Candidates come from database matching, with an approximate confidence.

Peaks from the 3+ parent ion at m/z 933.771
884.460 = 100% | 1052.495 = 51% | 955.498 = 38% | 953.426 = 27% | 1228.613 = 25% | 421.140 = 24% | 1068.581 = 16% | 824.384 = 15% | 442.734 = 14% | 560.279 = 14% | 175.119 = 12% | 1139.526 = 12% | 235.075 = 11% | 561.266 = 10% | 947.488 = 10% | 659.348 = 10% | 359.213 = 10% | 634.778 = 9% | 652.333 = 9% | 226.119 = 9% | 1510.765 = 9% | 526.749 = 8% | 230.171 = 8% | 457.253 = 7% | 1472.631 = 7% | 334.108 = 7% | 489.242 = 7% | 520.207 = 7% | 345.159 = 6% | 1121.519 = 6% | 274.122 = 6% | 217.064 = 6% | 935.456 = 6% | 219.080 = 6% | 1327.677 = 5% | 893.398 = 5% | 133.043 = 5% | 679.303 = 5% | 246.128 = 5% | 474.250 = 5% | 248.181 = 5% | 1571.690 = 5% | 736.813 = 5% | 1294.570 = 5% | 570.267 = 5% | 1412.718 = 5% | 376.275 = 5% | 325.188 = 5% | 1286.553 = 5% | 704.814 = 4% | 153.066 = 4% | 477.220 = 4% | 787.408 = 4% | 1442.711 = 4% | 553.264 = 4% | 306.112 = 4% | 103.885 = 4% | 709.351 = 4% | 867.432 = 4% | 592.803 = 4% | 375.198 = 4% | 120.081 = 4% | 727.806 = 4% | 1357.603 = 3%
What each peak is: 175.119 y1 +R, 375.198 y3 +AE, 489.242 y4 +N, 560.279 y5 +A, 659.348 y6 +V, 787.408 y7 +Q, 884.460 y8 +P, 442.734 y8++, 955.498 y9 +A, 1068.581 y10 +L, 1228.613 y11 +C(+57.02), 1327.677 y12 +V, 1442.711 y13 +D, 553.264 b2 +(+229.16)-YC(+57.02), 652.333 b3 +V, 709.351 b4 +G, 824.384 b5 +D, 953.426 b6 +E, 1052.495 b7 +V, 1139.526 b8 +S, 1286.553 b9 +M(+15.99), 1357.603 b10 +A, 1472.631 b11 +D, 1571.690 b12 +V, 867.432 y8-NH3, 1121.519 b8-H2O, 217.064 internal SM(+15.99)-H2O, 219.080 internal M(+15.99)A, 226.119 internal PQ, 235.075 internal SM(+15.99), 246.128 internal C(+57.02)L-CO, 274.122 internal C(+57.02)L, 306.112 internal SM(+15.99)A, 325.188 internal PQV, 334.108 internal M(+15.99)AD, 345.159 internal C(+57.02)LA, 421.140 internal SM(+15.99)AD, 133.043 imm. C(cam), 230.171 whole tag
Sequence: (+229.16)-YC(+57.02)VGDEVSM(+15.99)ADVC(+57.02)LAPQVANAER
Posterior probability: 99%
Mods: a TMT 6/10/11-plex tag on the N-terminus, carbamidomethylation on C2, oxidation on M9 and carbamidomethylation on C13
Calculated monoisotopic mass: 2798.2876 Da
Matched intensity: 77%
Bond coverage: 20 of 22
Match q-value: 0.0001
Protein match: Maleylacetoacetate isomerase (Gstz1, P57113)
Precursor neutral mass: 2798.291 Da
Stretches of unproven order: Y1-C2, A21-E22

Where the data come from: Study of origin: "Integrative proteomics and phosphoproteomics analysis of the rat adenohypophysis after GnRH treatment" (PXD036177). Species of origin: Rattus norvegicus. Protease: trypsin. How were the spectra acquired? On Q Exactive HF, using HCD.